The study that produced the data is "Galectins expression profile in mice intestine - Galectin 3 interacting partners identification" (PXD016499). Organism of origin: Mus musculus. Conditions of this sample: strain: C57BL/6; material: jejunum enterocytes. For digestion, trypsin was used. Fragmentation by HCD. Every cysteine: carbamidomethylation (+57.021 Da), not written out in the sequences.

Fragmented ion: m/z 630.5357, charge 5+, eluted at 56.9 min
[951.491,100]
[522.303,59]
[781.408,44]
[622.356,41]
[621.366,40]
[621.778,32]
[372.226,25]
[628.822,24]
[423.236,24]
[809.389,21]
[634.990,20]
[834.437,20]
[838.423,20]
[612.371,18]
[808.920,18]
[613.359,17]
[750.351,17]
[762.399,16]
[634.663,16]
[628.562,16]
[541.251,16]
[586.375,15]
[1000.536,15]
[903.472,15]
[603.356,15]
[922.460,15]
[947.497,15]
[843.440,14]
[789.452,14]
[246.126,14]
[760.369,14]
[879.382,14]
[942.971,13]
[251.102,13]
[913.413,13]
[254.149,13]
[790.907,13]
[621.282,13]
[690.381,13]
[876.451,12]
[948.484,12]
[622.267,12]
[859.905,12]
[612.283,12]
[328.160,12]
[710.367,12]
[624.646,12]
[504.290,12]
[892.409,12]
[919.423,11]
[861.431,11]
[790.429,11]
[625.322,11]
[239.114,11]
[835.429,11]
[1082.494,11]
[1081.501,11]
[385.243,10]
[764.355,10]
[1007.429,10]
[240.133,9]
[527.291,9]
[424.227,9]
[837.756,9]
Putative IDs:
1. HTIAVVWGGVNIPHSPYRVNIGQGSHPQK | 90%
Modifications: none; Mass error: -1.8 ppm; Cleavages seen: 13 of 28; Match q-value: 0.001; Protein match: Filamin-B (Flnb, Q80X90); Residues: 716-744; Species: Mus musculus; Neutral mass: 3147.642 Da; Residues whose order the peaks leave open: H1-T2, I3-A4, W7-G8, G9-V10, N11-I12, P13-H14, P16-N20, Q23-H26, P27-K29
Assignments: 372.23 y3, 781.41 y7, 838.42 y8, 951.49 y9, 790.91 y14^2+, 834.44 y15^2+, 634.66 y17^3+, 710.37 y19^3+, 762.40 y21^3+, 843.44 y23^3+, 876.45 y24^3+, 239.11 b2, 423.24 b4, 522.30 b5, 621.37 b6, 764.36 y7-17, 942.97 y17-17^2+, 504.29 b5-18, 603.36 b6-18, 789.45 b7-18, 903.47 b9-18, 328.16 GGVN internal, 385.24 TIAV internal